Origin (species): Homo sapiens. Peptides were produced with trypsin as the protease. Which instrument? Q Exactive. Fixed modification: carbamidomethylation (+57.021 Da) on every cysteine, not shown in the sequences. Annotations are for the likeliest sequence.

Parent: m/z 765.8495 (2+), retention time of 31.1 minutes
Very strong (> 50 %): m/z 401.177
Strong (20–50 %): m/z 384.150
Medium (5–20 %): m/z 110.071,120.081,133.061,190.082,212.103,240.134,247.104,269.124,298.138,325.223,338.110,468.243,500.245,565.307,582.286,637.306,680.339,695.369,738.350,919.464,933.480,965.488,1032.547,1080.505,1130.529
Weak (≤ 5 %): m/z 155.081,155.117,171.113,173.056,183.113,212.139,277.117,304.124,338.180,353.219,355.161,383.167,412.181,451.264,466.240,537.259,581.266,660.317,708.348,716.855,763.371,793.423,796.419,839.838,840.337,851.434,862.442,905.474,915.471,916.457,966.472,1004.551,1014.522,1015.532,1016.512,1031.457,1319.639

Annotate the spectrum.
133.061 y1
190.082 y2
247.104 y3
304.124 y4
401.177 y5
500.245 y6
637.306 y7
738.350 y8
851.434 y9
965.488 y10
1080.505 y11
171.113 b2
338.110 b3
1031.457 b9
1130.529 b10
173.056 y2-NH3
384.150 y5-NH3
1319.639 y14-H3PO4
660.317 y14-H3PO4++
240.134 b3-H3PO4
353.219 b4-H3PO4
468.243 b5-H3PO4
582.286 b6-H3PO4
695.369 b7-H3PO4
796.419 b8-H3PO4
933.480 b9-H3PO4
1032.547 b10-H3PO4
565.307 b11-H3PO4++
716.855 precursor-H3PO4++
155.081 internal PG
212.103 internal PGG
269.124 internal PGGG
338.180 internal THV
451.264 internal ITHV
466.240 internal NITH
110.071 Imm-H

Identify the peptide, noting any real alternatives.
  IGS(+79.97)LDNITHVPGGGN: firm, 99%

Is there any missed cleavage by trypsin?
No missed sites.

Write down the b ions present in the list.
b2, b3, b9 and b10.

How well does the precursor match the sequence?
Computed m/z 765.8510, giving -2.0 ppm error.

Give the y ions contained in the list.
y1, y2, y3, y4, y5, y6, y7, y8, y9, y10 and y11.